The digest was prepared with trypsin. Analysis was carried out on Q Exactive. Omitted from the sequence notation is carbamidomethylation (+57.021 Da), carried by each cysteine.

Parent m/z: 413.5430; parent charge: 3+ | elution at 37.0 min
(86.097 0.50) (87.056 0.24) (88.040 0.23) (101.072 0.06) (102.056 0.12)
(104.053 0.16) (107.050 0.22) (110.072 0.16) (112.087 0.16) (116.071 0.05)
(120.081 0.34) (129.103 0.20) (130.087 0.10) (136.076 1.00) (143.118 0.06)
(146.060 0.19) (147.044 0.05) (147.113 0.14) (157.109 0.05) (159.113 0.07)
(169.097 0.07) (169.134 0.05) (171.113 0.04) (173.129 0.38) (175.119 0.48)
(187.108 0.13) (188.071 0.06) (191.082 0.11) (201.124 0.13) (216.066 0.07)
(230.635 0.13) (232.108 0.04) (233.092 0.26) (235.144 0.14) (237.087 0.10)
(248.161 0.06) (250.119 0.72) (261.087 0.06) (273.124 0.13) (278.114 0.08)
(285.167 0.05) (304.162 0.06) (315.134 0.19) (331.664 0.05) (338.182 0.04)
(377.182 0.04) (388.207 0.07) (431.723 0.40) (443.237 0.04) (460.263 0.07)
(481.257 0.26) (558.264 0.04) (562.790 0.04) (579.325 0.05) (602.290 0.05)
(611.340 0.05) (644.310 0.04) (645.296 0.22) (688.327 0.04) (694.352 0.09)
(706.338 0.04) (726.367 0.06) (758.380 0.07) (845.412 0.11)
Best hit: NYVSLSDRER, 0.99
Calculated mass: 1237.6051 Da
Share of listed intensity explained: 64%
Backbone bonds with an ion: 8 of 9
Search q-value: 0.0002
Precursor neutral mass: 1237.607 Da
Order not fixed by the main ion series: S6-D7
Marked peaks:
(86.097 0.50)[imm(L/I)] (87.056 0.24)[a1] (88.040 0.23)[imm(D)] (101.072 0.06)[n/a] (102.056 0.12)[imm(E)]
(104.053 0.16)[n/a] (107.050 0.22)[n/a] (110.072 0.16)[n/a] (112.087 0.16)[imm(R-17)] (116.071 0.05)[n/a]
(120.081 0.34)[n/a] (129.103 0.20)[n/a] (130.087 0.10)[n/a] (136.076 1.00)[imm(Y)] (143.118 0.06)[n/a]
(146.060 0.19)[n/a] (147.044 0.05)[n/a] (147.113 0.14)[n/a] (157.109 0.05)[y1-18] (159.113 0.07)[internal VS-28]
(169.097 0.07)[internal VS-18] (169.134 0.05)[n/a] (171.113 0.04)[n/a] (173.129 0.38)[internal SL-28] (175.119 0.48)[y1]
(187.108 0.13)[internal VS] (188.071 0.06)[n/a] (191.082 0.11)[n/a] (201.124 0.13)[internal SL] (216.066 0.07)[n/a]
(230.635 0.13)[y3^2] (232.108 0.04)[n/a] (233.092 0.26)[n/a] (235.144 0.14)[n/a] (237.087 0.10)[n/a]
(248.161 0.06)[n/a] (250.119 0.72)[a2] (261.087 0.06)[b2-17] (273.124 0.13)[n/a] (278.114 0.08)[b2]
(285.167 0.05)[n/a] (304.162 0.06)[y2] (315.134 0.19)[n/a] (331.664 0.05)[y5^2] (338.182 0.04)[n/a]
(377.182 0.04)[b3] (388.207 0.07)[y6^2] (431.723 0.40)[y7^2] (443.237 0.04)[y3-17] (460.263 0.07)[y3]
(481.257 0.26)[y8^2] (558.264 0.04)[y4-17] (562.790 0.04)[y9^2] (579.325 0.05)[n/a] (602.290 0.05)[n/a]
(611.340 0.05)[n/a] (644.310 0.04)[y5-18] (645.296 0.22)[y5-17] (688.327 0.04)[n/a] (694.352 0.09)[n/a]
(706.338 0.04)[n/a] (726.367 0.06)[n/a] (758.380 0.07)[y6-17] (845.412 0.11)[y7-17]